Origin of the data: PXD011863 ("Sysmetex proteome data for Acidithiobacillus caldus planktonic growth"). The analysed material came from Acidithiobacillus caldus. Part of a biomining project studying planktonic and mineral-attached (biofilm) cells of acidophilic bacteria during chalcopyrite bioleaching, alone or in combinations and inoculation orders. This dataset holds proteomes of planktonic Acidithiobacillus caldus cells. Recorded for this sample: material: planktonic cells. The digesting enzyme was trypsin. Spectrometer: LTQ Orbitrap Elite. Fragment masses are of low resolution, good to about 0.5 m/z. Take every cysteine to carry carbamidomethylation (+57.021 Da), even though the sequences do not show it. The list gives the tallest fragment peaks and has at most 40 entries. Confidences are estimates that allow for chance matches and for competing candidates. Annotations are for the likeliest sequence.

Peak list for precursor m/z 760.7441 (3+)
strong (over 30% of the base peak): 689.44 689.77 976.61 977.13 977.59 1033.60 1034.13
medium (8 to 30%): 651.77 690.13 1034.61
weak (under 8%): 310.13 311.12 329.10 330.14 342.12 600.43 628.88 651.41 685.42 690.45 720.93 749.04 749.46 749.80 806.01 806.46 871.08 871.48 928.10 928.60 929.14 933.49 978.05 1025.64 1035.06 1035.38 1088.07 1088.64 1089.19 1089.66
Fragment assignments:
| m/z | ion |
|---|---|
| 628.88 | y14++ |
| 720.93 | y16++ |
| 806.01 | y18++ |
| 928.10 | y20++ |
| 976.61 | y21++ |
| 651.77 | y21+++ |
| 1033.60 | y22++ |
| 689.77 | y22+++ |
| 329.10 | b3 |
Sequence: DVNPDEAVAIGAAVQGAVLSGAKK
Certainty: 90%
Theoretical neutral mass: 2279.2121 Da; Error: -0.7 ppm; Intensity explained: 41%; Source protein: Chaperone protein DnaK (dnaK, A0A1E7YMD0); Order not shown by the fragments: D1-V2, D5-E6, A7-V8, A9-I10, G11-K24